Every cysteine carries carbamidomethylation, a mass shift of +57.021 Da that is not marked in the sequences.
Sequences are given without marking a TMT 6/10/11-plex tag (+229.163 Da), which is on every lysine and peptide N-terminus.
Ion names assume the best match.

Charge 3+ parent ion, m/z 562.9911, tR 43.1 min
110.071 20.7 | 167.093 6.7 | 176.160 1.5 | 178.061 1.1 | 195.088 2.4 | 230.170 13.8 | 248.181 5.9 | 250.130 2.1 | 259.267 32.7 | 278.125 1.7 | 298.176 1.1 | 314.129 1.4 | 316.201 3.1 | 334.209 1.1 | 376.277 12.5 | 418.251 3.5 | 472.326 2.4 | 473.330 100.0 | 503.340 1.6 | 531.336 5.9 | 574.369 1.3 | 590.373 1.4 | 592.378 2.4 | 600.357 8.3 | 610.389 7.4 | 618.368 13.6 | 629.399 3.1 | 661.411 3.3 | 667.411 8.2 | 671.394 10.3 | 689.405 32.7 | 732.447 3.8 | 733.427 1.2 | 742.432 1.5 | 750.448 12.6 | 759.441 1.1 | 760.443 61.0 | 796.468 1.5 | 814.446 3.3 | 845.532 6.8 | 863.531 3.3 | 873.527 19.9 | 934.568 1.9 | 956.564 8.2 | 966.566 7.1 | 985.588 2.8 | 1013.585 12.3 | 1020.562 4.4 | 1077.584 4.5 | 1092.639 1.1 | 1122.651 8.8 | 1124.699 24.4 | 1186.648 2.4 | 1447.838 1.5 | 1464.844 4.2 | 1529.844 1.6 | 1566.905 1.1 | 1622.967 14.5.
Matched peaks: 110.071: imm(H) | 167.093: internal GH-CO | 195.088: internal GH | 230.170: tag ion | 334.209: y4++ | 376.277: y1 | 418.251: b2 | 473.330: y2 | 503.340: a3 | 531.336: b3 | 590.373: a4 | 592.378: y3-H2O | 600.357: b4-H2O | 610.389: y3 | 618.368: b4 | 661.411: a5 | 667.411: y4 | 671.394: b5-H2O | 689.405: b5 | 732.447: a6 | 742.432: b6-H2O | 750.448: y5-CH4SO | 760.443: b6 | 814.446: y5 | 845.532: a7 | 863.531: y6-CH4SO | 873.527: b7 | 934.568: y7-CH4SO | 956.564: b8-CH4SO | 1013.585: b9-CH4SO | 1020.562: b8 | 1077.584: b9 | 1092.639: y9-CH4SO
First choice: STLSAAIM(ox)GHPK - 0.99
PTMs: oxidation on M8
Formula: C68[13C]8H129N17[15N]2O21S
Monoisotopic mass: 1685.9540 Da
Error: -1.5 ppm
Explained intensity: 76%
From protein: Vegetative protein 296 (sufC, P80866)
Protein positions: 45-56
Protein's organism: Bacillus subtilis
Observed mass: 1685.951 Da
Order not shown by the fragments: S1-T2

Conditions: The sample is from Bacillus subtilis PY79. Experimental condition: strain: PY79; material: mature spores; extract: high pH reversed-phase peptide fraction; fraction: 7. Proteins were cut into peptides with trypsin. Spectra from Orbitrap Fusion.